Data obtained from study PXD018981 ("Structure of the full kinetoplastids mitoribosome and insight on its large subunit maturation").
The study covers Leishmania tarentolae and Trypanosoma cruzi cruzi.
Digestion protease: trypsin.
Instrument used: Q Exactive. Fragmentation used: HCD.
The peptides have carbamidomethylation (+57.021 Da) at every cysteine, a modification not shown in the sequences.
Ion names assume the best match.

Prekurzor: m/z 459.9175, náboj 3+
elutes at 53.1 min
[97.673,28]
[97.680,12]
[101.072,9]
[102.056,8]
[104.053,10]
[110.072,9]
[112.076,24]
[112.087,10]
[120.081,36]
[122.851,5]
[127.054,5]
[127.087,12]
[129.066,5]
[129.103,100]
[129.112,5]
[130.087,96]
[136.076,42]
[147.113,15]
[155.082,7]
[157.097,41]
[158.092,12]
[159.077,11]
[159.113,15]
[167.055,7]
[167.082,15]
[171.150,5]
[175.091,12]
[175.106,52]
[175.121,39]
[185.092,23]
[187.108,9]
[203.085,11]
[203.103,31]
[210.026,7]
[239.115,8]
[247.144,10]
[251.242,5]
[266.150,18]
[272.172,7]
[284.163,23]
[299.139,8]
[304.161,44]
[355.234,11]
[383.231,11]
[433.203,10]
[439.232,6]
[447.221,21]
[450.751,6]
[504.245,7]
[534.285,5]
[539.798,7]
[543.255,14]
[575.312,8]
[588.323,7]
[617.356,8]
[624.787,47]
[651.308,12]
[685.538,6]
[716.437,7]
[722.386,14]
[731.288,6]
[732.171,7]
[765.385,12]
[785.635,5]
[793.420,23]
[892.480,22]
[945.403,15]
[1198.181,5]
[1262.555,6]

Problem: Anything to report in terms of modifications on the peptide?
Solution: No reportable modification.

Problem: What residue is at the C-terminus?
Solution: K, that is, lysine.

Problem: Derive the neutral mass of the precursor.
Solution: 1376.731 Da, which is the difference m/z − 1.00728 multiplied by 3.

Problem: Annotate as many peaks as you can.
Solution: 102.056 -> E immonium | 120.081 -> F immonium | 129.103 -> y1-H2O | 130.087 -> y1-NH3 | 147.113 -> y1 | 175.106 -> a2 | 185.092 -> b2-H2O | 203.103 -> b2 | 266.150 -> int PSV-H2O | 284.163 -> int PSV | 383.231 -> int PSVV | 447.221 -> y4 | 539.798 -> y10²⁺ | 575.312 -> y5 | 588.323 -> y11²⁺ | 722.386 -> y6 | 793.420 -> y7 | 892.480 -> y8

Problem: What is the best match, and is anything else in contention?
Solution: TTPSVVAFKGNEK
Probability: 0.99
Alternative assignments: none

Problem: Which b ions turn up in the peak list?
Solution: b2.